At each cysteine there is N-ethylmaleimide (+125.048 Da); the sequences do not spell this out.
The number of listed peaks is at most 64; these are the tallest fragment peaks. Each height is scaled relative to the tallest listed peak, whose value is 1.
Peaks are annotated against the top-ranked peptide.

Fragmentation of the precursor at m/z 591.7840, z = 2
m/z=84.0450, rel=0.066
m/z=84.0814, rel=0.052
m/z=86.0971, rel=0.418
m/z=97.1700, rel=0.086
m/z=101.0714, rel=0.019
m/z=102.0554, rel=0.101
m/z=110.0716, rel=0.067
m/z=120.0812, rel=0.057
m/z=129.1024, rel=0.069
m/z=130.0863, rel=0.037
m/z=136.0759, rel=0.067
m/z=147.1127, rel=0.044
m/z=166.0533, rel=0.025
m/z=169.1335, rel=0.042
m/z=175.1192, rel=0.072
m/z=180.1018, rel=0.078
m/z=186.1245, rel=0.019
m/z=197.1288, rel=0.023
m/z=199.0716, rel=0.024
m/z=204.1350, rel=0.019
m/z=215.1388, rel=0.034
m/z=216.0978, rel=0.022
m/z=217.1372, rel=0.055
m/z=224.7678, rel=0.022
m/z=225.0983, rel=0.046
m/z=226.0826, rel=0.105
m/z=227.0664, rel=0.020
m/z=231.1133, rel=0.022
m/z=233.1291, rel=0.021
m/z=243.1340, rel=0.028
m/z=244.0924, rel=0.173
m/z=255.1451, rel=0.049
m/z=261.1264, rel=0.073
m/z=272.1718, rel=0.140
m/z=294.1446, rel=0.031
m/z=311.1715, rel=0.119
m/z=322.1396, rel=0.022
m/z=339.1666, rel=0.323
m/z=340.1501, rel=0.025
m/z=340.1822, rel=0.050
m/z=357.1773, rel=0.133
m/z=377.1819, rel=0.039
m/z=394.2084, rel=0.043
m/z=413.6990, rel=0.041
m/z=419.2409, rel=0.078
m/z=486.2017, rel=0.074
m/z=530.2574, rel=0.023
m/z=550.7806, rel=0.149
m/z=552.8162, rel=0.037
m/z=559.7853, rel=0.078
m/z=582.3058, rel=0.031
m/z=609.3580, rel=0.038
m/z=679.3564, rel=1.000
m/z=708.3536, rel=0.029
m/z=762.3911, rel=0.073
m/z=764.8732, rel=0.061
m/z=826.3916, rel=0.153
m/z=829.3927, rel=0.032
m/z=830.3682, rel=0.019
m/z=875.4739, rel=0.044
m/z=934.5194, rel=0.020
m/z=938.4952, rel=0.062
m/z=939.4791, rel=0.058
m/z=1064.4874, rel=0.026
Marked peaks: {"y1": 175.1192, "y2": 272.1718, "y3": 419.2409, "y4": 582.3058, "y5": 679.3564, "y5^2": 340.1822, "y6": 826.3916, "y6^2": 413.6990, "y7": 939.4791, "b2": 244.0924, "b3": 357.1773, "y2-17": 255.1451, "y6-64": 762.3911, "y7-64": 875.4739, "b2-18": 226.0826, "b2-17": 227.0664, "b3-18": 339.1666, "b3-17": 340.1501, "b4-18": 486.2017, "a1": 102.0554, "a2": 216.0978, "prec-64^2": 559.7853, "internal-LM[Oxidation]": 261.1264, "Imm-E-18": 84.0450, "Imm-L/I": 86.0971, "Imm-F": 120.0812, "Imm-Y": 136.0759}
Call: ENLM[Oxidation]PYFPR (confident, 99%)
Formula: C54H79N13O15S | Monoisotopic mass: 1181.5539 Da | Error: -0.4 ppm | Bonds covered: 7 of 8 | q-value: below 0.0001 | Observed mass: 1181.553 Da | Order not fixed by the main ion series: E1-N2

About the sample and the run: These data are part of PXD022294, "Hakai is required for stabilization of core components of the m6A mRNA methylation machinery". The sample was prepared from Drosophila melanogaster. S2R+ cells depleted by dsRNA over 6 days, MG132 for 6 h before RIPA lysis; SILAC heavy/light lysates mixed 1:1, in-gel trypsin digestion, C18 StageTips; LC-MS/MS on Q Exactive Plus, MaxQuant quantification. Conditions of this sample: strain: S2R+; material: cells; genotype: control knockdown (lacZ dsRNA). enzyme=trypsin. Recorded with HCD fragmentation (instrument: Q Exactive Plus).